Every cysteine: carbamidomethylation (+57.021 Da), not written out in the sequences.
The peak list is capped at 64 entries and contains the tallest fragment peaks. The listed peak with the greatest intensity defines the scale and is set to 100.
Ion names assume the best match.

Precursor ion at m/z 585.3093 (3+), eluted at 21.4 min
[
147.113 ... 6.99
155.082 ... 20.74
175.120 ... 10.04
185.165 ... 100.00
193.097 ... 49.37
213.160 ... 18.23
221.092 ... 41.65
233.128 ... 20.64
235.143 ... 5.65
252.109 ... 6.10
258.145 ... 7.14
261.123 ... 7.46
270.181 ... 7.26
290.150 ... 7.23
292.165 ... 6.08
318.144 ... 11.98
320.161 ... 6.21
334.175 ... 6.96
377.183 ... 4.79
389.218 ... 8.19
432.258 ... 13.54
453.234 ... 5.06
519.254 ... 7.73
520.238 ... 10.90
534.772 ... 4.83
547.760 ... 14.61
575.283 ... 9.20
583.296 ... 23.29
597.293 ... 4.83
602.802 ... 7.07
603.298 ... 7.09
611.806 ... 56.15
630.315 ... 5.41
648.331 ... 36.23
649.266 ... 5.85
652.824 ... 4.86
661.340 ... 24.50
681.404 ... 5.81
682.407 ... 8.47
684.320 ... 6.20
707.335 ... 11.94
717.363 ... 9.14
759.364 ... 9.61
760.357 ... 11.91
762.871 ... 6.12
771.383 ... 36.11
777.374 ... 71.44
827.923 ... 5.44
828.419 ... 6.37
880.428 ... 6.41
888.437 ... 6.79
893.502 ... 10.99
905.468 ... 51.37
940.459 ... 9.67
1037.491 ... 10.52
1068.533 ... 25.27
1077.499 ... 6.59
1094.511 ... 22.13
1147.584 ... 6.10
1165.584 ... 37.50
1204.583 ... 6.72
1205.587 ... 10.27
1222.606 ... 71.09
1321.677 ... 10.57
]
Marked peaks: y1+ at 147.113, y3+ at 432.258, y5+ at 648.331, y6+ at 777.374, y7+ at 905.468, y7++ at 453.234, y8+ at 1068.533, y8++ at 534.772, y9+ at 1165.584, y9++ at 583.296, y10+ at 1222.606, y10++ at 611.806, y11+ at 1321.677, y11++ at 661.340, y13++ at 771.383, y14++ at 827.923, b2+ at 213.160, b3+ at 270.181, y2-H2O+ at 258.145, y5-H2O+ at 630.315, y6-H2O+ at 759.364, y7-NH3+ at 888.437, y9-H2O+ at 1147.584, y10-NH3+ at 1205.587, y10-H2O++ at 602.802, y10-NH3++ at 603.298, y13-NH3++ at 762.871, b12-H2O++ at 652.824, a2+ at 185.165, internal GP at 155.082, internal GY-CO at 193.097, internal GY at 221.092, internal PY-CO at 233.128, internal PY at 261.123, internal YK at 292.165, internal GPY at 318.144, internal GYV at 320.161, internal IGY at 334.175, internal GYVG at 377.183, internal PYK at 389.218, y14++ iso1 at 828.419
Assignment: VIGYVGPYKESEREK [99%]
Modified residues: none; Molecular formula: C79H124N20O25; Precursor error: +0.8 ppm; Intensity explained: 81%; Backbone bonds with an ion: 12 of 14; From protein: 6-phosphogluconate phosphatase (MMYC01_203546, A0A175WB32); Organism: Madurella mycetomatis; Observed mass: 1752.906 Da

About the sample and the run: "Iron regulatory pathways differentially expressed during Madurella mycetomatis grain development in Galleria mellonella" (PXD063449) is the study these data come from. The sample derives from Madurella mycetomatis. Peptides were produced with trypsin as the protease. How were the spectra acquired? On Q Exactive, using HCD.